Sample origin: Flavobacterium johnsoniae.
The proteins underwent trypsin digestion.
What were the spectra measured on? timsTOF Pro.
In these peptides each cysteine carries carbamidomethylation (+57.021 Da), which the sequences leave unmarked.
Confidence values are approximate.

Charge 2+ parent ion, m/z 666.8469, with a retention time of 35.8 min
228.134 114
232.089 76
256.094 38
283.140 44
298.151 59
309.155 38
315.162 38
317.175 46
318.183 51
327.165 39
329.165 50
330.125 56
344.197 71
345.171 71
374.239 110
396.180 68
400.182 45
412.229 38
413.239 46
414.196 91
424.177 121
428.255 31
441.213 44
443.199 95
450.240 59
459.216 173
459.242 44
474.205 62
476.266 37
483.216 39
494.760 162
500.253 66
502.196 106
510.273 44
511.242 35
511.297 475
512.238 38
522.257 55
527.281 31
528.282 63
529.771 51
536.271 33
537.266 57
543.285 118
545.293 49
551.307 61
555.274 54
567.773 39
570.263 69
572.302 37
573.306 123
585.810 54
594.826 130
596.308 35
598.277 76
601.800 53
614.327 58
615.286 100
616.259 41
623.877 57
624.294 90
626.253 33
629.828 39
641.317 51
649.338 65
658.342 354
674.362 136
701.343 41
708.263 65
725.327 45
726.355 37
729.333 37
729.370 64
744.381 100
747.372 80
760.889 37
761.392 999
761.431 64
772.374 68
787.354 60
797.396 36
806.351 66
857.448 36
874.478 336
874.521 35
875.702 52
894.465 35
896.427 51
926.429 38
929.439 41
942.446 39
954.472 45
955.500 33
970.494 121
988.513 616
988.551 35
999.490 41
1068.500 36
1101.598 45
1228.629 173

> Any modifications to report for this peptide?
No reportable modification.

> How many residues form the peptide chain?
12 residues in total.

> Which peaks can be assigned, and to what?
[(374.239, "y3+ +NLK"), (511.297, "y4+ +H"), (674.362, "y5+ +Y"), (761.392, "y6+ +S"), (874.478, "y7+ +I"), (988.513, "y8+ +N"), (494.760, "y8++"), (1101.598, "y9+ +L"), (551.307, "y9++"), (594.826, "y10++ +S"), (232.089, "b3+ +SGS"), (345.171, "b4+ +L"), (459.216, "b5+ +N"), (572.302, "b6+ +I"), (744.381, "y6-NH3+"), (857.448, "y7-NH3+"), (970.494, "y8-H2O+"), (585.810, "y10-H2O++"), (1228.629, "y11-NH3+"), (614.327, "y11-H2O++"), (327.165, "b4-H2O+"), (441.213, "b5-H2O+"), (555.274, "b6-NH3+"), (641.317, "b7-H2O+"), (942.446, "b9-NH3+"), (658.342, "precursor-NH3++"), (228.134, "internal LN")]

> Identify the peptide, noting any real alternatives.
SGSLNISYHNLK (high)

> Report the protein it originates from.
Iron complex outermembrane recepter protein (SAMN05444388_103414, A0A1M5LCE9), residues 198 to 209.

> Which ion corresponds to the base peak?
Peak m/z 761.392 -> y6+: the last 6 residues (SYHNLK), charge 1+.